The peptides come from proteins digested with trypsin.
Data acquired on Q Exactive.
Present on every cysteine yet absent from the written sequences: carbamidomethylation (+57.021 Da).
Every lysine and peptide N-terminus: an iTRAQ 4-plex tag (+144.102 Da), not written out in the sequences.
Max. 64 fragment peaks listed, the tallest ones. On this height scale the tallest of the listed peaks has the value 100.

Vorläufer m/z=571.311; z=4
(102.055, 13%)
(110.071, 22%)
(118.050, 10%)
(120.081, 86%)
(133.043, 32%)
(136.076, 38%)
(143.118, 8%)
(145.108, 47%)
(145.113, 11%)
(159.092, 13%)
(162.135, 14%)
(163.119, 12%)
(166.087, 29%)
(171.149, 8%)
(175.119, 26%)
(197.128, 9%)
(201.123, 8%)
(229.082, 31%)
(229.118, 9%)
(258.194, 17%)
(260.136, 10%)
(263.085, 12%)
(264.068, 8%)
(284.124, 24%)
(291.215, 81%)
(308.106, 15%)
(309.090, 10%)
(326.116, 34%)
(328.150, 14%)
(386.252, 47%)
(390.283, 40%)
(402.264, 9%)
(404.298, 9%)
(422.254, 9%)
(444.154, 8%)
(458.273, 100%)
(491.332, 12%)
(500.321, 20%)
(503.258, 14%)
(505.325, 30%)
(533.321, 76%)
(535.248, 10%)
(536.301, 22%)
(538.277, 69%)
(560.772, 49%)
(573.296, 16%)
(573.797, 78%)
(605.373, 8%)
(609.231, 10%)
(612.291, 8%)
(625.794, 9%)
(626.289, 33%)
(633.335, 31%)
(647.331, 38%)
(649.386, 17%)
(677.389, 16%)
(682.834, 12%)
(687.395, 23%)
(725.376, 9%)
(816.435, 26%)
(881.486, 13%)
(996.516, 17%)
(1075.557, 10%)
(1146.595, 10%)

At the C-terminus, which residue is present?
Lysine (K).

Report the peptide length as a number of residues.
It contains 16 residues.

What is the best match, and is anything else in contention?
EMKPWDAFVGLDNTVK, 0.99

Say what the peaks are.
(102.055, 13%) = imm E
(110.071, 22%) = ?
(118.050, 10%) = ?
(120.081, 86%) = imm F
(133.043, 32%) = ?
(136.076, 38%) = ?
(143.118, 8%) = ?
(145.108, 47%) = intact tag
(145.113, 11%) = ?
(159.092, 13%) = imm W
(162.135, 14%) = ?
(163.119, 12%) = ?
(166.087, 29%) = ?
(171.149, 8%) = ?
(175.119, 26%) = ?
(197.128, 9%) = ?
(201.123, 8%) = ?
(229.082, 31%) = ?
(229.118, 9%) = ?
(258.194, 17%) = ?
(260.136, 10%) = ?
(263.085, 12%) = ?
(264.068, 8%) = ?
(284.124, 24%) = ?
(291.215, 81%) = y1+
(308.106, 15%) = ?
(309.090, 10%) = ?
(326.116, 34%) = ?
(328.150, 14%) = ?
(386.252, 47%) = ?
(390.283, 40%) = y2+
(402.264, 9%) = ?
(404.298, 9%) = ?
(422.254, 9%) = ?
(444.154, 8%) = ?
(458.273, 100%) = ?
(491.332, 12%) = y3+
(500.321, 20%) = ?
(503.258, 14%) = ?
(505.325, 30%) = ?
(533.321, 76%) = ?
(535.248, 10%) = ?
(536.301, 22%) = ?
(538.277, 69%) = b6++
(560.772, 49%) = ?
(573.296, 16%) = ?
(573.797, 78%) = b7++
(605.373, 8%) = y4+
(609.231, 10%) = ?
(612.291, 8%) = ?
(625.794, 9%) = ?
(626.289, 33%) = ?
(633.335, 31%) = ?
(647.331, 38%) = b8++
(649.386, 17%) = ?
(677.389, 16%) = b3+
(682.834, 12%) = ?
(687.395, 23%) = ?
(725.376, 9%) = b10++
(816.435, 26%) = ?
(881.486, 13%) = ?
(996.516, 17%) = b15++
(1075.557, 10%) = b6+
(1146.595, 10%) = b7+

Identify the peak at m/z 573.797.
The identity of the m/z 573.797 peak is b7++: the first 7 residues (EMKPWDA), charge 2+.

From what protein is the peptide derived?
Dynein axonemal heavy chain 17 (Dnah17, Q69Z23), residues 1319 to 1334.

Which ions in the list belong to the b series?
b3, b6, b7, b8, b10 and b15.

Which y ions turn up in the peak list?
y1, y2, y3 and y4.